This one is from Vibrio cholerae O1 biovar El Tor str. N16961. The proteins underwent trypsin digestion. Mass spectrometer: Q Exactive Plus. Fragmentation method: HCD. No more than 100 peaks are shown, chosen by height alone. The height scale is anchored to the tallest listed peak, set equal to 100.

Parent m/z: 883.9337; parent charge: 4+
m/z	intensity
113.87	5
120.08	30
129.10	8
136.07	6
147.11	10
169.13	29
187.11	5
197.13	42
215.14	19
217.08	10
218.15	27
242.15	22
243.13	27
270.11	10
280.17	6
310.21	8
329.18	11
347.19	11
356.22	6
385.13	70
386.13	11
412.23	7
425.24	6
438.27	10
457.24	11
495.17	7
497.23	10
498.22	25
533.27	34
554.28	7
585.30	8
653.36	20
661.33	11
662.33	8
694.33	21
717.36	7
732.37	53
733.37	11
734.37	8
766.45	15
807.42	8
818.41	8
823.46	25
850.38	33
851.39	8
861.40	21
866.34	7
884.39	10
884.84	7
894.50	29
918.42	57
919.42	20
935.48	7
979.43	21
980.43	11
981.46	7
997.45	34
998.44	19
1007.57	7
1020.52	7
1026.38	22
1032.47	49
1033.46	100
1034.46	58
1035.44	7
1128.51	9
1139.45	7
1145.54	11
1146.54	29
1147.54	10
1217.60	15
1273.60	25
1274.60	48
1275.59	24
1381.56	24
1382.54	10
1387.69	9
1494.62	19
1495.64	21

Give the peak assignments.
147.11 [y1]; 218.15 [y2]; 347.19 [y3]; 533.27 [y4]; 661.33 [y5]; 732.37 [y6]; 861.40 [y7]; 918.42 [y8]; 1032.47 [y9]; 1145.54 [y10]; 1273.60 [y12]; 243.13 [b2]; 356.22 [b3]; 850.38 [b7]; 997.45 [b8]; 1381.56 [b12]; 129.10 [y1-H2O]; 329.18 [y3-H2O]; 1128.51 [y10-NH3]; 425.24 [b4-H2O]; 554.28 [b5-H2O]; 979.43 [b8-H2O]; 215.14 [a2]; 169.13 [int PV-CO]; 197.13 [int PV]; 217.08 [int SE]; 242.15 [int IQ]; 270.11 [int PGD]; 310.21 [int LPV]; 385.13 [int PGDD]; 438.27 [int PVIQ]; 495.17 [int SEYD]; 498.22 [int PGDDL]; 120.08 [immonium F]; 136.07 [immonium Y]; 386.13 [int PGDD isotope]; 662.33 [y5 isotope]; 733.37 [y6 isotope]; 734.37 [y6 2nd isotope]; 851.39 [b7 isotope]; 919.42 [y8 isotope]; 980.43 [b8-H2O isotope]

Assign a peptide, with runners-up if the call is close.
ELLSEYDFPGDDLPVIQGSALGALNGEAQWEAK (99%)

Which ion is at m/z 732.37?
At m/z 732.37: y6, corresponding to the last 6 residues (AQWEAK), charge 1+.